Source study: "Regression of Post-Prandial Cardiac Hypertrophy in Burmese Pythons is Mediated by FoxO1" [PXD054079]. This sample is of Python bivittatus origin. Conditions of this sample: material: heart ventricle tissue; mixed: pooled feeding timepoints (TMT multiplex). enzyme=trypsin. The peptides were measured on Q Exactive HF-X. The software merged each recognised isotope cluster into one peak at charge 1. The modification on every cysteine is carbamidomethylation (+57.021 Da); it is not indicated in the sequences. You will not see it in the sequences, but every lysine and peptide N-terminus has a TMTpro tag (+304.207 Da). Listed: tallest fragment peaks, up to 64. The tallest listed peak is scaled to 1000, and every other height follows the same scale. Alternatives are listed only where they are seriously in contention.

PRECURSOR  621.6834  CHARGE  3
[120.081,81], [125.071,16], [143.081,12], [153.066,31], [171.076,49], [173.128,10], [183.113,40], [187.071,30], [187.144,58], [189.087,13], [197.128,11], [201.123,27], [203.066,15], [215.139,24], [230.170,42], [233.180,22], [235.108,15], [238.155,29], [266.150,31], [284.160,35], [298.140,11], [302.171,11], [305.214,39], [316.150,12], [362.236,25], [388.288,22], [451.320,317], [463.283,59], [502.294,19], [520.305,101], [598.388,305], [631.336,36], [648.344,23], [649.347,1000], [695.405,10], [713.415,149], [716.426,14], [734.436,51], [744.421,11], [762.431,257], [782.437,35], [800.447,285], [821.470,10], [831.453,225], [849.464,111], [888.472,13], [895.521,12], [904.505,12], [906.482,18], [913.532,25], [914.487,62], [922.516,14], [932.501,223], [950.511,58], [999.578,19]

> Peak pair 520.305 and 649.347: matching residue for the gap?
gap=129.042; residue=glutamate (E); residue mass=129.043

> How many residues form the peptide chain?
Number of residues: 12.

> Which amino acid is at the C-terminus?
K, lysine.

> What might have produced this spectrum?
{"GTGEISTLSDFK": "high, 99%"}

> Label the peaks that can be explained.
{"120.081": "imm(F)", "171.076": "int ST-H2O", "173.128": "int IS-CO", "183.113": "int IS-H2O", "187.071": "int GE", "187.144": "int TL-CO", "189.087": "int ST", "197.128": "int TL-H2O", "201.123": "int IS", "203.066": "int SD", "215.139": "int TL", "284.160": "int IST-H2O", "298.140": "int LSD-H2O", "302.171": "int IST", "305.214": "cleaved tag", "316.150": "int LSD", "362.236": "b1", "451.320": "y1", "463.283": "b2", "502.294": "b3-H2O", "520.305": "b3", "598.388": "y2", "631.336": "b4-H2O", "649.347": "b4", "695.405": "y3-H2O", "713.415": "y3", "734.436": "a5", "744.421": "b5-H2O", "762.431": "b5", "782.437": "y4-H2O", "800.447": "y4", "821.470": "a6", "831.453": "b6-H2O", "849.464": "b6", "895.521": "y5-H2O", "913.532": "y5", "922.516": "a7", "932.501": "b7-H2O", "950.511": "b7"}

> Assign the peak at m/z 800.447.
Peak m/z 800.447 -> y4: the last 4 residues (SDFK), charge 1+.